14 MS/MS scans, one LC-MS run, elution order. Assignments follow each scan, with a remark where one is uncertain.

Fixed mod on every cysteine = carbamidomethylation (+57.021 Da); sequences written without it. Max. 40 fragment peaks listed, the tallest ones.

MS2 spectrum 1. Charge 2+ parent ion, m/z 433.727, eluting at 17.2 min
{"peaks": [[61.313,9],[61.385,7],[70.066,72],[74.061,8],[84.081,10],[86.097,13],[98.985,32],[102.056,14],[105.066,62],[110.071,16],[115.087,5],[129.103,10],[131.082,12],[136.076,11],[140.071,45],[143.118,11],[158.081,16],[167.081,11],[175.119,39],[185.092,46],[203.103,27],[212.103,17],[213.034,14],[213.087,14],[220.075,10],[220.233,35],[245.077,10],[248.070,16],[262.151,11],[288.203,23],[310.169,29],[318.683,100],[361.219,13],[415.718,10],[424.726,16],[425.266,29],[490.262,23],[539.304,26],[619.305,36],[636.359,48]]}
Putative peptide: ETPNHLR
Confidence: 99%
Modified residues: none
Matched intensity: 51%
Bond coverage: 5 of 6
Protein: BcDNA.GH08860 (Tps1, Q9Y119)
Taxon: Drosophila melanogaster
Fragment matches:
- P immonium, 70.066
- T immonium, 74.061
- L/I immonium, 86.097
- a1, 102.056
- H immonium, 110.071
- y1, 175.119
- a2, 203.103
- internal PN, 212.103
- b2-H2O, 213.087
- y2, 288.203
- y5-NH3^2, 310.169
- y5^2, 318.683
- parent-H2O^2, 424.726
- y3, 425.266
- y4, 539.304
- y5, 636.359

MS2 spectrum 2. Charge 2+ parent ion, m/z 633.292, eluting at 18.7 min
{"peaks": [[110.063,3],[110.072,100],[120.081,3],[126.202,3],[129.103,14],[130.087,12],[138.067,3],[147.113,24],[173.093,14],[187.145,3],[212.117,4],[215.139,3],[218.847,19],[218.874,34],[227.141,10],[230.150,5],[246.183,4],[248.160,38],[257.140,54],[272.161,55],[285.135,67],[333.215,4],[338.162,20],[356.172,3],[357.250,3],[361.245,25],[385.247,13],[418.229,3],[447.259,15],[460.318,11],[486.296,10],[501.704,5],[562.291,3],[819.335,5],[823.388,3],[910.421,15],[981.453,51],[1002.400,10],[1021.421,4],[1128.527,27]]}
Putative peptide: HFASSSSDNSVK
Confidence: 99%
Modified residues: none
Matched intensity: 62%
Bond coverage: 9 of 11
Protein: Uncharacterized protein (Ski8, Q9XZ19)
Taxon: Drosophila melanogaster
Fragment matches:
- H immonium, 110.072
- F immonium, 120.081
- y1-H2O, 129.103
- y1-NH3, 130.087
- y1, 147.113
- y2, 246.183
- a2, 257.140
- b2, 285.135
- y3, 333.215
- b3-H2O, 338.162
- b3, 356.172
- y4, 447.259
- b10-H2O^2, 501.704
- y5, 562.291
- b8, 819.335
- y8, 823.388
- y9, 910.421
- y10, 981.453
- b10-H2O, 1002.400
- y11, 1128.527

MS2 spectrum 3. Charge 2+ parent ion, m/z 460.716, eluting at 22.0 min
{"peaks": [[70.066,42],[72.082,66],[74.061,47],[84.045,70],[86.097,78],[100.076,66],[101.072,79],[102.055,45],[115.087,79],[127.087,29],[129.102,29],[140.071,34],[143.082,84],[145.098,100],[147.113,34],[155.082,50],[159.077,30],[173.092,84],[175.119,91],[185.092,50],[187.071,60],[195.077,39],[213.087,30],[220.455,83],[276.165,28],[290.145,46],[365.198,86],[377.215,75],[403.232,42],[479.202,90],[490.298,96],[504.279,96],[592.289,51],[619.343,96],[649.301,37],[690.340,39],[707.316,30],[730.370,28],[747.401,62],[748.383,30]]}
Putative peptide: AAADIGCSR
Confidence: 99%
Modified residues: only the fixed ones
Matched intensity: 22%
Bond coverage: 5 of 8
Protein: Arginine-hydroxylase NDUFAF5, mitochondrial (Dmel\CG8067, Q7K1S1)
Taxon: Drosophila melanogaster
Fragment matches:
- L/I immonium, 86.097
- a2, 115.087
- b2, 143.082
- y1, 175.119
- y4, 479.202
- y5, 592.289
- y6, 707.316
Looks chimeric with: ATQELTTR/2 at m/z 460.25, with b2 173.092, y2 276.165, y3 377.215, y4 490.298, y5 619.343, y6 747.401

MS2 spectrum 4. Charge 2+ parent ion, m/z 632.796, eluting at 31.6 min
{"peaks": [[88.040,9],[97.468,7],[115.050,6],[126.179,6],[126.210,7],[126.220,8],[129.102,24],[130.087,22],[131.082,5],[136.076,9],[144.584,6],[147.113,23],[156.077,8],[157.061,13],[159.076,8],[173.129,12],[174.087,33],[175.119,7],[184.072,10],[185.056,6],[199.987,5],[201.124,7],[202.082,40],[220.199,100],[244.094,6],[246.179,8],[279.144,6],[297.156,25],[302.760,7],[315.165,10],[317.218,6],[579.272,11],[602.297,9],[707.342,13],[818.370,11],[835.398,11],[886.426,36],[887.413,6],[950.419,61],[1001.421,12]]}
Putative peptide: NSIDQQM[Oxidation]DAVK
Confidence: 99%
Modified residues: oxidation on M7
Matched intensity: 62%
Bond coverage: 8 of 10
Protein: Muscle-specific protein 300 kDa (Msp300, M9MRD1)
Taxon: Drosophila melanogaster
Fragment matches:
- D immonium, 88.040
- y1-H2O, 129.102
- y1-NH3, 130.087
- y1, 147.113
- internal SI-CO, 173.129
- a2, 174.087
- b2-H2O, 184.072
- b2-NH3, 185.056
- internal SI, 201.124
- b2, 202.082
- internal DQ, 244.094
- y2, 246.179
- b3-H2O, 297.156
- b3, 315.165
- y3, 317.218
- y5, 579.272
- y6, 707.342
- y7-NH3, 818.370
- y7, 835.398
- y8-CH4SO, 886.426
- y8, 950.419

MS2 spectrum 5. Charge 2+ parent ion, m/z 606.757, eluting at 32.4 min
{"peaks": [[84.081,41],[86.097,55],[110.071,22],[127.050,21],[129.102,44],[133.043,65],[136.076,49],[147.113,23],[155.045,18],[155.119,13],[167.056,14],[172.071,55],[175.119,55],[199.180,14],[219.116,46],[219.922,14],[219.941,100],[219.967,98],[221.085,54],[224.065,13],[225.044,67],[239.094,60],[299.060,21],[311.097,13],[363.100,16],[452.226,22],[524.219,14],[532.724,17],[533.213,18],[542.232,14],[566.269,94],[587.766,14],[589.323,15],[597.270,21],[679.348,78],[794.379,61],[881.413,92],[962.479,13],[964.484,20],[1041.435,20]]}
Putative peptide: GNCSDINYNR
Confidence: 99%
Modified residues: only the fixed ones
Matched intensity: 45%
Bond coverage: 7 of 9
Fragment matches:
- L/I immonium, 86.097
- C(cam) immonium, 133.043
- Y immonium, 136.076
- b2-NH3, 155.045
- b2, 172.071
- y1, 175.119
- internal CSD, 363.100
- y3, 452.226
- y4, 566.269
- y5, 679.348
- y6, 794.379
- y7, 881.413
- y8, 1041.435

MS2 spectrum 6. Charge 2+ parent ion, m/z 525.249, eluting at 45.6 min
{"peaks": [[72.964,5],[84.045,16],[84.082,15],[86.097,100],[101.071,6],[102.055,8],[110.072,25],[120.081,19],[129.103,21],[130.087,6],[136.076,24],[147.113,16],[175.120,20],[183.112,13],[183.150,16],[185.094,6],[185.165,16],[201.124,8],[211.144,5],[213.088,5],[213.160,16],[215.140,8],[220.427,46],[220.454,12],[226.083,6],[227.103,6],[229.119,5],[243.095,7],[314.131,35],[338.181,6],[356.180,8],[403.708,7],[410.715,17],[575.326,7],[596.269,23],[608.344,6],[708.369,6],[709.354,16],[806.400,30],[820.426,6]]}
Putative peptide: ENPLEEYR
Confidence: 99%
Modified residues: none
Matched intensity: 41%
Bond coverage: 5 of 7
Protein: Endonuclease G inhibitor, isoform A (EndoGI, Q9V3V9)
Taxon: Drosophila melanogaster
Fragment matches:
- E-H2O immonium, 84.045
- L/I immonium, 86.097
- a1, 102.055
- Y immonium, 136.076
- y1, 175.120
- b2-H2O, 226.083
- y2, 338.181
- y6^2, 403.708
- y4, 596.269
- y5, 709.354
- y6, 806.400

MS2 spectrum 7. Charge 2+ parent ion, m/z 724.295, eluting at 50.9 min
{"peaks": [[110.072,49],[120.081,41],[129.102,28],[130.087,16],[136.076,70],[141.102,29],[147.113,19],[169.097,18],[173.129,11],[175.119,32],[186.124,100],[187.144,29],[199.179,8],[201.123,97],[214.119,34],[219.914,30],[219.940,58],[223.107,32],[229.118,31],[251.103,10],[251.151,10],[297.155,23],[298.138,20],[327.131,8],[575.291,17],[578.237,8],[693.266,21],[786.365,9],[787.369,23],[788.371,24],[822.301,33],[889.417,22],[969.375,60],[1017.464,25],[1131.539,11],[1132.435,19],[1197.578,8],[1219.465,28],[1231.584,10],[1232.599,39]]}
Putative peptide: DISYFEDENCR
Confidence: 99%
Modified residues: only the fixed ones
Matched intensity: 40%
Bond coverage: 7 of 10
Protein: Small ribosomal subunit protein uS9m (mRpS9, Q8SXF0)
Taxon: Drosophila melanogaster
Fragment matches:
- F immonium, 120.081
- Y immonium, 136.076
- y1, 175.119
- a2, 201.123
- b2, 229.118
- b3-H2O, 298.138
- y4, 578.237
- y5, 693.266
- y6, 822.301
- y7, 969.375
- y8, 1132.435
- y9, 1219.465

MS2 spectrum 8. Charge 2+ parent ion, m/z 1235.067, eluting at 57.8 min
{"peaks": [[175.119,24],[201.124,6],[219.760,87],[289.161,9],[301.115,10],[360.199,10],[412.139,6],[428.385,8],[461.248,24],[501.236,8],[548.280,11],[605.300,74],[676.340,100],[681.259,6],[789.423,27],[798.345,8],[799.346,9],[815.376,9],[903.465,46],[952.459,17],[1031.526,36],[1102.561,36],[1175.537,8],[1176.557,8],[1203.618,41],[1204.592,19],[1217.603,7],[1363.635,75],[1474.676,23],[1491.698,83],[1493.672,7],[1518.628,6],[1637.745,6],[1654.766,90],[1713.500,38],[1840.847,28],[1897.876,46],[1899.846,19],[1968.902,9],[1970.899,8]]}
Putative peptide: VTANDAGWYQCTAQNIAGSTANR
Confidence: 99%
Modified residues: only the fixed ones
Matched intensity: 77%
Bond coverage: 19 of 22
Protein: Titin (sls, Q9I7U4)
Taxon: Drosophila melanogaster
Fragment matches:
- y1, 175.119
- b2, 201.124
- y2, 289.161
- internal AND, 301.115
- y3, 360.199
- y4, 461.248
- b5, 501.236
- y5, 548.280
- y6, 605.300
- y7, 676.340
- y8, 789.423
- b8-NH3, 798.345
- b8, 815.376
- y9, 903.465
- y10, 1031.526
- y11, 1102.561
- y12, 1203.618
- y13, 1363.635
- y14-NH3, 1474.676
- y14, 1491.698
- y15-NH3, 1637.745
- y15, 1654.766
- y16, 1840.847
- y17, 1897.876
- y18, 1968.902

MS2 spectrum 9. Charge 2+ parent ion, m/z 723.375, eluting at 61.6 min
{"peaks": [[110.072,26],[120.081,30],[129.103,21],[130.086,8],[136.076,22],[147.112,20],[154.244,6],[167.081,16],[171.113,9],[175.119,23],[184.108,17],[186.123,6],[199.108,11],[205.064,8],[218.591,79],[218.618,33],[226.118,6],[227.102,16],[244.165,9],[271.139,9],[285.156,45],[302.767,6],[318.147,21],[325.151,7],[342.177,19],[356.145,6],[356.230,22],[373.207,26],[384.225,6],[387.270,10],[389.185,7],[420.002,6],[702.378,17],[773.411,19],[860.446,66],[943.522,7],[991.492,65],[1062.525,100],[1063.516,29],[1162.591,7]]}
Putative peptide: IGNVAMSAAEDLVR
Confidence: 99%
Modified residues: none
Matched intensity: 48%
Bond coverage: 9 of 13
Protein: UDP-glucuronosyltransferase (Ugt49B1, Q9W2J4)
Taxon: Drosophila melanogaster
Fragment matches:
- b2, 171.113
- y1, 175.119
- internal GNV, 271.139
- b3, 285.156
- internal GNVA, 342.177
- a4, 356.230
- b4, 384.225
- y3, 387.270
- internal VAMS, 389.185
- y6, 702.378
- y7, 773.411
- y8, 860.446
- y9, 991.492
- y10, 1062.525

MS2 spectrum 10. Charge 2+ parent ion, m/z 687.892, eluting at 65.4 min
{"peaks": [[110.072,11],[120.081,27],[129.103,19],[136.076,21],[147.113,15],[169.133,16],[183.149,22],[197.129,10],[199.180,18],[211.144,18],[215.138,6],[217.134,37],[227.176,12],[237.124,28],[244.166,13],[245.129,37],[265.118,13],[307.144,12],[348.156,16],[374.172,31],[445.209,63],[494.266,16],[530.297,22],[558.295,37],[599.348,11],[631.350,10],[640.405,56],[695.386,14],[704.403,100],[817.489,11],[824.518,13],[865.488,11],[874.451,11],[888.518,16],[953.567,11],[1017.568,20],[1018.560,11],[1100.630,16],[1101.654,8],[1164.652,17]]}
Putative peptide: IPFEAIPISM[Oxidation]LK
Confidence: 99%
Modified residues: oxidation on M10
Matched intensity: 61%
Bond coverage: 8 of 11
Protein: GH16740p (GstT4, Q8MRM0)
Taxon: Drosophila melanogaster
Fragment matches:
- F immonium, 120.081
- y1-H2O, 129.103
- y1, 147.113
- a2, 183.149
- b2, 211.144
- internal FEA, 348.156
- internal PFE, 374.172
- internal PFEA, 445.209
- y4, 494.266
- a5, 530.297
- b5, 558.295
- y11-CH4SO^2, 599.348
- y11^2, 631.350
- y6-CH4SO, 640.405
- y6, 704.403
- y7, 817.489
- y8, 888.518
- y9-CH4SO, 953.567
- y9, 1017.568

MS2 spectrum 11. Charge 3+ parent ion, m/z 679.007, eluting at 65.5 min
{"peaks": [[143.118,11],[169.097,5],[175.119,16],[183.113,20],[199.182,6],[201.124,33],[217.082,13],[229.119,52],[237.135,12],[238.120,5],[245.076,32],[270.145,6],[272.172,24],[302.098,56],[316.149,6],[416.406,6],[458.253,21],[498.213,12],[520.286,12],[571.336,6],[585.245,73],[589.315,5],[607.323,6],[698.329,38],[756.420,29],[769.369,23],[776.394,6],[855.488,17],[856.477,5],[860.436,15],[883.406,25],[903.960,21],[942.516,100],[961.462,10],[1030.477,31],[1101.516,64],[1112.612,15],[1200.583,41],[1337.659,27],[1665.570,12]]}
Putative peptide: LDSPATLHVAFNALSCYR
Confidence: 99%
Modified residues: only the fixed ones
Matched intensity: 55%
Bond coverage: 13 of 17
Protein: E1 ubiquitin-activating enzyme (Uba1, Q8T0L3)
Taxon: Drosophila melanogaster
Fragment matches:
- internal PA, 169.097
- y1, 175.119
- a2, 201.124
- b2, 229.119
- internal HV, 237.135
- internal PAT, 270.145
- b3, 316.149
- y3, 498.213
- internal PATLH, 520.286
- y4, 585.245
- y5, 698.329
- y6, 769.369
- y13^2, 776.394
- y15^2, 860.436
- y7, 883.406
- y16^2, 903.960
- y17^2, 961.462
- y8, 1030.477
- y9, 1101.516
- y10, 1200.583

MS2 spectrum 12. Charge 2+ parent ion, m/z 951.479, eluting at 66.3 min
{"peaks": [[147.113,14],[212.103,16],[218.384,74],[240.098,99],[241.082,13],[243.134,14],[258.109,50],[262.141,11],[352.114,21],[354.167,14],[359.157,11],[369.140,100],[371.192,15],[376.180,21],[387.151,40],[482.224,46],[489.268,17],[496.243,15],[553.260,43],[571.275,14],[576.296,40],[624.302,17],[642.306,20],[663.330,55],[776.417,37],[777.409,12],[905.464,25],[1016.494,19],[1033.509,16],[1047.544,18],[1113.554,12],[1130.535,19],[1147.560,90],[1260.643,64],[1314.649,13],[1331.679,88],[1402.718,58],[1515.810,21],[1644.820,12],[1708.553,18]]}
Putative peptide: EQELAALNQELSSLNDK
Confidence: 99%
Modified residues: none
Matched intensity: 85%
Bond coverage: 15 of 16
Protein: Aluminum tubes, isoform G (alt, Q960Y8)
Taxon: Drosophila melanogaster
Fragment matches:
- y1, 147.113
- b2-H2O, 240.098
- b2-NH3, 241.082
- internal EL, 243.134
- b2, 258.109
- y2, 262.141
- a3, 359.157
- b3-H2O, 369.140
- internal QEL, 371.192
- y3, 376.180
- b3, 387.151
- b4-H2O, 482.224
- y4, 489.268
- b5-H2O, 553.260
- b5, 571.275
- y5, 576.296
- b6-H2O, 624.302
- b6, 642.306
- y6, 663.330
- y7, 776.417
- y8, 905.464
- y9-NH3, 1016.494
- y9, 1033.509
- y10-NH3, 1130.535
- y10, 1147.560
- y11, 1260.643
- y12-NH3, 1314.649
- y12, 1331.679
- y13, 1402.718
- y14, 1515.810
- y15, 1644.820

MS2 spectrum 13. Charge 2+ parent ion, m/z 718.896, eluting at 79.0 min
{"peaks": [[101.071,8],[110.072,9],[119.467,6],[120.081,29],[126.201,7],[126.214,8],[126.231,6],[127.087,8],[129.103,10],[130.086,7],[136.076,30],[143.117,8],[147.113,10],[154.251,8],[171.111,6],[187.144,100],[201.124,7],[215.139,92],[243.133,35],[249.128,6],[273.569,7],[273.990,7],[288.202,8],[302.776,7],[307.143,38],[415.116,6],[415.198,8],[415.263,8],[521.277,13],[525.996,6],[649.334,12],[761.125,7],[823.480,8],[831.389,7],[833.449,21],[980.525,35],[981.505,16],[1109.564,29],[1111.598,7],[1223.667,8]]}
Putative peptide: TLIEFIAQTICK
Confidence: 99%
Modified residues: only the fixed ones
Matched intensity: 67%
Bond coverage: 8 of 11
Protein: Cytosol aminopeptidase (S-Lap1, Q9VSM6)
Taxon: Drosophila melanogaster
Fragment matches:
- Q immonium, 101.071
- F immonium, 120.081
- y1-H2O, 129.103
- y1-NH3, 130.086
- y1, 147.113
- a2, 187.144
- b2, 215.139
- internal IE, 243.133
- y2, 307.143
- y4, 521.277
- y5, 649.334
- y7, 833.449
- y8, 980.525
- y9, 1109.564

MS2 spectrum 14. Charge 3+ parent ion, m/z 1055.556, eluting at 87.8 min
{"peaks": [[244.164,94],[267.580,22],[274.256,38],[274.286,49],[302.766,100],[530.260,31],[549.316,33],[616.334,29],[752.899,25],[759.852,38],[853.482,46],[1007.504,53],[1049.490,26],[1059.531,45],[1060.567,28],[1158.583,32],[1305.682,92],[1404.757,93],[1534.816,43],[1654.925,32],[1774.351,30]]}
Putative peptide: IIGVMEPLPPNQNTLLEFVDETVGTNVPK
Confidence: 60%
Fragment matches:
- y2, 244.164
- y10^2, 530.260
- b8, 853.482
- y10, 1059.531
- y11, 1158.583
- y12, 1305.682

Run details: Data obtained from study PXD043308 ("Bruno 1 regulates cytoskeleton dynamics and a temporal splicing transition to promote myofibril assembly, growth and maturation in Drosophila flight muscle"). Sample source (organism): Drosophila melanogaster. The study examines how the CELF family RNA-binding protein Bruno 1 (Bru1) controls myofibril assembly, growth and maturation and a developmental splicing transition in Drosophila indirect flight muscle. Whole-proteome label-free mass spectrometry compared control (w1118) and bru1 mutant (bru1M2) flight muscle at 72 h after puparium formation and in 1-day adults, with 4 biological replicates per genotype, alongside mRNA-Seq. Experimental condition: material: flight muscle. Proteins were digested with trypsin. The peptide ions were fragmented by HCD; the mass spectrometer was Q Exactive HF.